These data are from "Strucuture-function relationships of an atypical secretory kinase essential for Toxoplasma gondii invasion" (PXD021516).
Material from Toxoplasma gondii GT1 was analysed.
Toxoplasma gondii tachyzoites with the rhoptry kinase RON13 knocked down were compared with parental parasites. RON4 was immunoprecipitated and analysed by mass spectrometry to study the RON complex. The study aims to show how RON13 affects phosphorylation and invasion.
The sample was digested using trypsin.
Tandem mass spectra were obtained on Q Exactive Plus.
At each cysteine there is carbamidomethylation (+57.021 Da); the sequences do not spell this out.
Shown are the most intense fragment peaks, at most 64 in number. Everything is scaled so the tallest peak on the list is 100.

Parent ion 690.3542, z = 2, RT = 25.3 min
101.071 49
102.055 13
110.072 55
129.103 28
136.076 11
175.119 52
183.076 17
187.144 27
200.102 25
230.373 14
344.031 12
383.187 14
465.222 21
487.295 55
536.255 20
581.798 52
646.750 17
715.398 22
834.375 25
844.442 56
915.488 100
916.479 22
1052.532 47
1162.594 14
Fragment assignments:
imm(Q): 101.071
imm(E): 102.055
imm(H): 110.072
y1: 175.119
b2-NH3: 183.076
b2: 200.102
b4: 465.222
y4: 487.295
b5: 536.255
y10-H2O²⁺: 581.798
y6: 715.398
y7: 844.442
y8: 915.488
y9: 1052.532
y10-H2O: 1162.594
Suggested sequence: AQQHAELDQALR
Assignment confidence: very high, 99%
Close rivals: -
Modified residues: none; Theoretical neutral mass: 1378.6953 Da; Precursor error: -1.1 ppm; Matched intensity: 78%; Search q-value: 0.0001; Protein: Uncharacterized protein (TGGT1_289540, A0A125YZN8); Precursor neutral mass: 1378.694 Da; Residues the ladder does not order: A1-Q2, L7-D8, Q9-L11